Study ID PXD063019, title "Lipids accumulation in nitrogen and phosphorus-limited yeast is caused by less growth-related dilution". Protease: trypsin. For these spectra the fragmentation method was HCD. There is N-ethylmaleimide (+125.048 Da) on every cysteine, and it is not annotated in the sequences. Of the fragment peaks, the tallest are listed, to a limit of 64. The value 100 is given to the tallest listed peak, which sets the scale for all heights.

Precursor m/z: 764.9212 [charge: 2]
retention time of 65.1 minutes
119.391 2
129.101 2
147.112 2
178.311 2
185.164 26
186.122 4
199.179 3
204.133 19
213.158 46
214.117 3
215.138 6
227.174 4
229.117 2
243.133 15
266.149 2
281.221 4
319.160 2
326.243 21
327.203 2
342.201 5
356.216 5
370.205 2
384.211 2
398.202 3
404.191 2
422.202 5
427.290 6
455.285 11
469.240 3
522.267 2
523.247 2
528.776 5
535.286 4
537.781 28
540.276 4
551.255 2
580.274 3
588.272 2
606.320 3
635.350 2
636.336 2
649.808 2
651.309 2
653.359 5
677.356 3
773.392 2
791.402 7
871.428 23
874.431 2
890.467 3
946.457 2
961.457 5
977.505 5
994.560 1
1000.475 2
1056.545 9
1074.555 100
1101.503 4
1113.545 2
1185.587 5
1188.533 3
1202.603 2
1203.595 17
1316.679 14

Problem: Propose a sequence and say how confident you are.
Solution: VLLEPSVNAAIW[Dioxidation]GK
ID confidence: 0.90

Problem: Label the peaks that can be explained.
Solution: 129.101 is y(1)-18; 147.112 is y(1); 185.164 is a(2); 186.122 is y(2)-18; 199.179 is int(LL-28); 204.133 is y(2); 213.158 is b(2); 214.117 is int(VN); 215.138 is int(LE-28); 227.174 is int(LL); 243.133 is int(LE); 326.243 is b(3); 356.216 is int(LLE); 370.205 is int(NAAI); 398.202 is int(PSVN); 404.191 is y(3)-18; 422.202 is y(3); 427.290 is a(4); 455.285 is b(4); 469.240 is int(PSVNA); 528.776 is y(10)-18^2; 535.286 is y(4); 537.781 is y(10)^2; 540.276 is int(PSVNAA); 606.320 is y(5); 677.356 is y(6); 791.402 is y(7); 890.467 is y(8); 977.505 is y(9); 994.560 is b(10); 1056.545 is y(10)-18; 1074.555 is y(10); 1185.587 is y(11)-18; 1203.595 is y(11); 1316.679 is y(12)